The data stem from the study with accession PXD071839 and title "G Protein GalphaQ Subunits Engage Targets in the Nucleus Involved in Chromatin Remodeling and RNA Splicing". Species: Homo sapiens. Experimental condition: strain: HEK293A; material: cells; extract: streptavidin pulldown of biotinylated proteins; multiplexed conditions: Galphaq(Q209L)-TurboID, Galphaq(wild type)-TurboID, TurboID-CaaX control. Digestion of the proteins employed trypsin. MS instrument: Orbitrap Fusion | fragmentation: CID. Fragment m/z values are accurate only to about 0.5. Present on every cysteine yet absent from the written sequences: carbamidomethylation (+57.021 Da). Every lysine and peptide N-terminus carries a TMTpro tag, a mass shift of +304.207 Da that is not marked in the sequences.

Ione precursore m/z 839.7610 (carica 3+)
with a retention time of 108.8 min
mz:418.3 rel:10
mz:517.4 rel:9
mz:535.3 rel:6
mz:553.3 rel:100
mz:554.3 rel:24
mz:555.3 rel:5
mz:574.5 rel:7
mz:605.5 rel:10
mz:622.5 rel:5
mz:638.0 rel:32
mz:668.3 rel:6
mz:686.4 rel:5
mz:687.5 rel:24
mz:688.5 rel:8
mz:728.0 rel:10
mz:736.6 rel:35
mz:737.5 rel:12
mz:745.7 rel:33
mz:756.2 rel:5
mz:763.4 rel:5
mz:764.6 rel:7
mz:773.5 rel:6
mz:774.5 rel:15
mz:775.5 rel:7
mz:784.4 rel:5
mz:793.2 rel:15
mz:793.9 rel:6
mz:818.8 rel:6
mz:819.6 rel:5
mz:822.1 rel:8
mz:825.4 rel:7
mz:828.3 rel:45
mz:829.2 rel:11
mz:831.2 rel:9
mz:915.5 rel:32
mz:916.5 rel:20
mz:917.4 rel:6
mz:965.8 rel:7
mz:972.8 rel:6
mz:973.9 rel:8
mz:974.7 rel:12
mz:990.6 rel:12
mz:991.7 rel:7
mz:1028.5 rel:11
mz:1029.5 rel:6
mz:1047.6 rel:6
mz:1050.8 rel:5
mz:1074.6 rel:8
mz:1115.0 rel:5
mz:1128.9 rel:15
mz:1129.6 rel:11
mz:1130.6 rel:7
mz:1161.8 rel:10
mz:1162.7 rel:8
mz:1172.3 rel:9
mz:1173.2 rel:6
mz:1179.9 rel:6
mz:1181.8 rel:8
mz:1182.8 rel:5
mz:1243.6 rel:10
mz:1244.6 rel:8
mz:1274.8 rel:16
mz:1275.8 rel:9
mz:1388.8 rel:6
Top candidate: IVGISSEGNLNTLSCDPGHSR
Estimated probability: 0.99
Calculated monoisotopic mass: 2516.2614 Da
Precursor error: -0.1 ppm
Explained intensity: 70%
Bond coverage: 17 of 20
Taxon: Homo sapiens
Observed mass: 2516.261 Da
Annotation:
mz,ion
553.3,y5
668.3,y6
828.3,y7
915.5,y8
1028.5,y9
1243.6,y11
622.5,y11^2
764.6,y14^2
1050.8,y20^2
418.3,b1
517.4,b2
574.5,b3
687.5,b4
774.5,b5
990.6,b7
1047.6,b8
1161.8,b9
1274.8,b10
638.0,b10^2
1388.8,b11
745.7,b12^2
1128.9,b19^2
1172.3,b20^2
535.3,y5-H2O
793.2,b13-H2O^2
554.3,y5 13C
688.5,b4 13C
775.5,b5 13C
829.2,y7 13C
916.5,y8 13C
991.7,b7 13C
1029.5,y9 13C
1162.7,b9 13C
1244.6,y11 13C
1275.8,b10 13C